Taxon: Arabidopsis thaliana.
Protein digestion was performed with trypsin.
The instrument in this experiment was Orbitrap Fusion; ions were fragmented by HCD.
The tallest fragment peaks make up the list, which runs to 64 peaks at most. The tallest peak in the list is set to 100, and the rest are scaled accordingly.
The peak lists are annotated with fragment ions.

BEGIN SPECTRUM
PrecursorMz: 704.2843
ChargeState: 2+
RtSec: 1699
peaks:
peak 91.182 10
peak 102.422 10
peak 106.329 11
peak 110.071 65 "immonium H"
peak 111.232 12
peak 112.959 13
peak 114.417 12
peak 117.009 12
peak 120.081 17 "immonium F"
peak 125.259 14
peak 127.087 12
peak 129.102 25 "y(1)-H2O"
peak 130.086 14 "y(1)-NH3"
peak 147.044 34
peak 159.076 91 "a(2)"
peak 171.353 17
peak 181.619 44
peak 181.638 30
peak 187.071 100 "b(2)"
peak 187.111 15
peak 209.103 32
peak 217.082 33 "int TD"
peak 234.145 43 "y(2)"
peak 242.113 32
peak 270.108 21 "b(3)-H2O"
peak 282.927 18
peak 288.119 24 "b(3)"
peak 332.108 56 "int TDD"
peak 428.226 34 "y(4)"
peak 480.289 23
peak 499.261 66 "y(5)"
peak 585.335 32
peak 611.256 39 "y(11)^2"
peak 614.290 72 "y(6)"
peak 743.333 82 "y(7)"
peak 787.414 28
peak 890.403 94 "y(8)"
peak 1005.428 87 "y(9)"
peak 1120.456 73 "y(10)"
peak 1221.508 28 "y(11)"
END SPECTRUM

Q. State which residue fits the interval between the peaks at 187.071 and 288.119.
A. The separation is 101.048, consistent with threonine (T) at residue mass 101.048.

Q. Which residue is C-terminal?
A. Lysine (K)

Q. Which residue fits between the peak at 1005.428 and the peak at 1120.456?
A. Spacing 115.028 -> aspartate (D), residue mass 115.027.

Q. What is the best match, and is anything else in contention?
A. DATDDFEDAGHSK
Posterior probability: 99%
Alternative assignments: none close

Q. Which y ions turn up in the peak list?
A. y2, y4, y5, y6, y7, y8, y9, y10 and y11.

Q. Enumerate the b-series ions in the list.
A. b2 and b3.